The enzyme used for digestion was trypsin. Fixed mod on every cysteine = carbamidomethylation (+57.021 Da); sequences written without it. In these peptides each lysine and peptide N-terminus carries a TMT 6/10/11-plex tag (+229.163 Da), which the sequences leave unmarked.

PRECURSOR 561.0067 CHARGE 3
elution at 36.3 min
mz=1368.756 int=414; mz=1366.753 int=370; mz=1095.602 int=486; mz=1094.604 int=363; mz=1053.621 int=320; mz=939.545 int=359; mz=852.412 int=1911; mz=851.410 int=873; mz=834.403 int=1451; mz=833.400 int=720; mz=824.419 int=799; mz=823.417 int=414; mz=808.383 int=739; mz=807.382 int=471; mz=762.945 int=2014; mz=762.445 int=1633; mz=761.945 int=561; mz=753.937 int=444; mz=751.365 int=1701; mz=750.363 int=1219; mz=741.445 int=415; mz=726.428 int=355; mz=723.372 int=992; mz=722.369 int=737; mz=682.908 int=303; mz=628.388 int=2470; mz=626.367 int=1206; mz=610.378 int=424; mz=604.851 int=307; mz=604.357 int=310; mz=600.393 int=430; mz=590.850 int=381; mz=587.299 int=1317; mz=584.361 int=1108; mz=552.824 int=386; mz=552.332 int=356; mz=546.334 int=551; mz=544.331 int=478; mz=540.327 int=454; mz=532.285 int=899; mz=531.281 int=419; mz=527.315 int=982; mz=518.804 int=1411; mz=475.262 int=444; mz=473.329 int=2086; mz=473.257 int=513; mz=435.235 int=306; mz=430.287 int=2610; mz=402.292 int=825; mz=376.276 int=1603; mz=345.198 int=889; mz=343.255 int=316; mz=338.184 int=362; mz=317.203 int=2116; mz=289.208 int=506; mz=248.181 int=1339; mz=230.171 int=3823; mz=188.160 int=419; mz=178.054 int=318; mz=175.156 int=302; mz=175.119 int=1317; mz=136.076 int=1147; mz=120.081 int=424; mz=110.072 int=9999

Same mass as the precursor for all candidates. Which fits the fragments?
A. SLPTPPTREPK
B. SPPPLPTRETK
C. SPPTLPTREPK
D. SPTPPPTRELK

A, i.e. SLPTPPTREPK. Matched b and y ion counts: 11 for A, 3 for B, 6 for C and 3 for D.

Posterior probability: 99%
Peak annotations: 376.276 [y1]; 473.329 [y2]; 1053.621 [y7]; 527.315 [y7++]; 626.367 [y9++]; 682.908 [y10++]; 317.203 [b1]; 430.287 [b2]; 628.388 [b4]; 540.327 [b8++]; 604.851 [b9++]; 584.361 [y3-H2O]; 741.445 [y4-NH3]; 939.545 [y6-NH3]; 518.804 [y7-NH3++]; 610.378 [b4-H2O]; 289.208 [a1]; 402.292 [a2]; 600.393 [a4]; 230.171 [cleaved tag]